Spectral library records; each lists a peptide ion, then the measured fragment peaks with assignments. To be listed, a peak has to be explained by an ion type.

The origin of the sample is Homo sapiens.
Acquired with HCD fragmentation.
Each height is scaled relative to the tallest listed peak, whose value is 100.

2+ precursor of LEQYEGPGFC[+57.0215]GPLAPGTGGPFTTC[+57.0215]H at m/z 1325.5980
-----
101.071 : 3 (imm Q)
110.072 : 3 (imm H)
136.076 : 3 (imm Y)
156.077 : 5 (y(1)+)
316.103 : 3 (y(2)+)
371.193 : 13 (b(3)+)
421.168 : 3 (internal EQY)
518.203 : 5 (y(4)+)
762.325 : 6 (y(6)+)
819.340 : 6 (y(7)+)
876.366 : 11 (y(8)+)
965.937 : 3 (y(19)++)
994.429 : 9 (y(20)++)
1021.454 : 5 (b(9)+)
1034.425 : 5 (y(10)+)
1113.476 : 9 (y(11)-H2O+)
1131.490 : 100 (y(11)+)
1202.517 : 16 (y(12)+)
1412.653 : 10 (y(14)+)
1469.673 : 12 (y(15)+)
1470.668 : 14 (y(15)+ 13C)
1501.695 : 4 (b(14)-H2O+)
1502.669 : 5 (b(14)-NH3+)
1519.695 : 5 (b(14)+)
1629.701 : 5 (y(16)+)
1930.844 : 5 (y(19)+)
1987.869 : 4 (y(20)+)
1988.860 : 9 (y(20)+ 13C)
-----
Confidence in the match: secure, 99%

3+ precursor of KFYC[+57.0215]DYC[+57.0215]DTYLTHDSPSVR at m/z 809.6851
-----
101.108 : 8 (a(1)+)
110.072 : 67 (imm H)
120.081 : 29 (imm F)
133.044 : 9 (imm C(cam))
136.076 : 100 (imm Y)
175.120 : 25 (y(1)+)
239.114 : 7 (internal TH)
257.160 : 4 (y(2)-NH3+)
259.144 : 11 (b(2)-NH3+)
265.119 : 3 (internal TY)
276.065 : 9 (internal C[+57.0215]D)
276.171 : 14 (b(2)+)
324.102 : 7 (internal YC[+57.0215])
399.200 : 33 (y(7)++)
421.222 : 3 (b(3)-H2O+)
439.129 : 17 (internal YC[+57.0215]D)
439.234 : 9 (b(3)+)
449.725 : 20 (y(8)++)
458.276 : 19 (y(4)+)
506.265 : 8 (y(9)++)
506.768 : 10 (y(9)++ 13C)
545.305 : 57 (y(5)+)
587.794 : 9 (y(10)++)
627.229 : 7 (b(9)++)
638.322 : 18 (y(11)++)
660.331 : 46 (y(6)+)
714.291 : 4 (b(5)+)
775.849 : 10 (y(13)++)
797.390 : 44 (y(7)+)
803.678 : 9 (prec-H2O+++)
804.015 : 22 (prec-NH3+++)
857.391 : 14 (y(14)++)
898.441 : 53 (y(8)+)
914.891 : 10 (y(15)++)
985.899 : 7 (y(16)-H2O++)
994.924 : 17 (y(16)++)
1011.525 : 26 (y(9)+)
1037.400 : 3 (b(7)+)
1076.442 : 31 (y(17)++)
1149.972 : 18 (y(18)++)
1152.424 : 12 (b(8)+)
1174.572 : 8 (y(10)+)
1235.442 : 7 (b(9)-H2O+)
1253.460 : 10 (b(9)+)
1258.594 : 20 (y(11)-NH3+)
1275.623 : 7 (y(11)+)
1390.642 : 7 (y(12)+)
1416.512 : 9 (b(10)+)
1417.518 : 12 (b(10)+ 13C)
1529.609 : 4 (b(11)+)
-----
Confidence in the match: secure, 99%

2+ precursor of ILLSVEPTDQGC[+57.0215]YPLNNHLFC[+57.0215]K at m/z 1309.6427
-----
110.072 : 14 (imm H)
129.103 : 4 (y(1)-H2O+)
159.113 : 4 (internal SV-CO)
187.108 : 15 (internal SV)
199.181 : 37 (a(2)+)
201.124 : 9 (internal LS)
227.176 : 100 (b(2)+)
229.118 : 8 (internal VE)
282.181 : 29 (internal LSV-H2O)
296.197 : 15 (internal LLS-H2O)
300.192 : 12 (internal LSV)
307.144 : 28 (y(2)+)
308.108 : 7 (internal FC[+57.0215])
314.135 : 11 (internal PTD)
314.207 : 10 (internal LLS)
316.151 : 18 (internal SVE)
340.260 : 28 (b(3)+)
409.281 : 39 (b(4)-H2O+)
413.277 : 15 (internal LLSV)
427.293 : 31 (b(4)+)
429.236 : 30 (internal LSVE)
442.193 : 11 (internal PTDQ)
454.212 : 35 (y(3)+)
498.365 : 8 (a(5)+)
508.351 : 32 (b(5)-H2O+)
526.364 : 12 (b(5)+)
567.299 : 19 (y(4)+)
627.406 : 9 (a(6)+)
637.395 : 17 (b(6)-H2O+)
655.403 : 23 (b(6)+)
704.355 : 17 (y(5)+)
818.394 : 20 (y(6)+)
932.444 : 18 (y(7)+)
968.527 : 8 (b(9)+)
973.933 : 21 (y(16)-NH3++)
982.446 : 85 (y(16)++)
1037.961 : 10 (y(17)-H2O++)
1038.460 : 19 (y(17)-NH3++)
1045.518 : 8 (y(8)+)
1046.973 : 16 (y(17)++)
1125.542 : 9 (y(9)-NH3+)
1131.492 : 6 (y(19)-NH3++)
1140.023 : 14 (y(19)++)
1140.518 : 29 (y(19)++ 13C)
1142.579 : 88 (y(9)+)
1153.607 : 3 (b(11)+)
1188.033 : 4 (y(20)-NH3++)
1196.562 : 19 (y(20)++)
1253.095 : 4 (y(21)++)
1300.624 : 10 (prec-H2O++)
1301.136 : 22 (prec-NH3++)
1305.639 : 24 (y(10)+)
1313.623 : 3 (b(12)+)
1465.646 : 9 (y(11)+)
1476.696 : 6 (b(13)+)
1522.697 : 31 (y(12)+)
1633.724 : 13 (y(13)-NH3+)
1650.758 : 18 (y(13)+)
1651.770 : 21 (y(13)+ 13C)
1765.764 : 11 (y(14)+)
1946.856 : 18 (y(16)-NH3+)
1963.894 : 91 (y(16)+)
2075.865 : 9 (y(17)-NH3+)
2092.924 : 19 (y(17)+)
-----
Confidence in the match: secure, 99%

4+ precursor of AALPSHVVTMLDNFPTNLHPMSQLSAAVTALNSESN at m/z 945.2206
-----
120.081 : 37 (imm F)
133.061 : 92 (y(1)+)
143.081 : 10 (b(2)+)
202.082 : 18 (y(2)-H2O+)
203.067 : 33 (y(2)-NH3+)
217.082 : 11 (internal SE)
220.093 : 100 (y(2)+)
256.166 : 11 (b(3)+)
331.125 : 17 (y(3)-H2O+)
349.135 : 11 (y(3)+)
418.157 : 18 (y(4)-H2O+)
436.168 : 12 (y(4)+)
444.208 : 10 (internal LNSE)
532.199 : 10 (y(5)-H2O+)
550.212 : 25 (y(5)+)
560.814 : 12 (b(11)++)
563.293 : 11 (internal PTNLH)
618.326 : 16 (b(12)++)
663.297 : 23 (y(6)+)
675.346 : 41 (b(13)++)
734.329 : 19 (y(7)+)
748.881 : 62 (b(14)++)
749.385 : 63 (b(14)++ 13C)
775.450 : 25 (b(8)+)
817.367 : 10 (y(8)-H2O+)
835.382 : 32 (y(8)+)
872.445 : 13 (b(24)+++)
876.499 : 12 (b(9)+)
901.449 : 10 (b(25)+++)
934.447 : 13 (y(9)+)
948.811 : 13 (b(27)+++)
989.508 : 8 (b(10)-H2O+)
1007.531 : 26 (b(10)+)
1120.614 : 22 (b(11)+)
1133.045 : 12 (y(22)-NH3++)
1141.562 : 16 (y(22)++)
1235.644 : 23 (b(12)+)
1251.629 : 13 (b(23)++)
1252.125 : 24 (b(23)++ 13C)
1259.622 : 18 (y(13)-NH3+)
1308.171 : 19 (b(24)++)
1343.165 : 13 (b(25)-NH3++)
1349.680 : 32 (b(13)+)
1387.202 : 14 (b(26)++)
1422.714 : 24 (b(27)++)
1472.243 : 9 (b(28)++)
1472.733 : 19 (b(28)++ 13C)
1496.761 : 29 (b(14)+)
-----
Confidence in the match: secure, 99%

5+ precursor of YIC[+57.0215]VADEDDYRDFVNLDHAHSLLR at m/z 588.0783
-----
209.104 : 22 (internal HA)
217.082 : 7 (internal DE-CO)
225.099 : 7 (internal HS)
232.112 : 94 (internal C[+57.0215]V-CO)
245.078 : 5 (internal DE)
249.161 : 90 (a(2)+)
253.094 : 7 (internal DH)
260.108 : 31 (internal C[+57.0215]V)
271.177 : 6 (y(2)-NH3+)
274.123 : 3 (internal IC[+57.0215])
277.156 : 22 (b(2)+)
288.204 : 8 (y(2)+)
324.132 : 4 (internal DHA)
331.144 : 7 (internal C[+57.0215]VA)
338.181 : 4 (internal HSL)
401.291 : 5 (y(3)+)
408.238 : 5 (y(7)-H2O++)
417.243 : 51 (y(7)++)
435.203 : 6 (internal DYR)
437.187 : 35 (b(3)+)
465.748 : 6 (y(8)-H2O++)
474.755 : 21 (y(8)++)
488.322 : 38 (y(4)+)
531.302 : 6 (y(9)++)
550.225 : 5 (internal DDYR)
579.812 : 8 (y(10)-NH3++)
607.373 : 6 (y(5)-H2O+)
619.326 : 25 (y(15)+++)
625.380 : 100 (y(5)+)
696.015 : 12 (y(17)+++)
696.421 : 67 (y(6)+)
711.383 : 4 (y(12)++)
739.030 : 5 (y(18)+++)
777.371 : 6 (y(19)+++)
801.047 : 20 (y(20)+++)
833.481 : 36 (y(7)+)
948.508 : 23 (y(8)+)
1498.601 : 6 (b(12)-NH3+)
-----
Confidence in the match: secure, 99%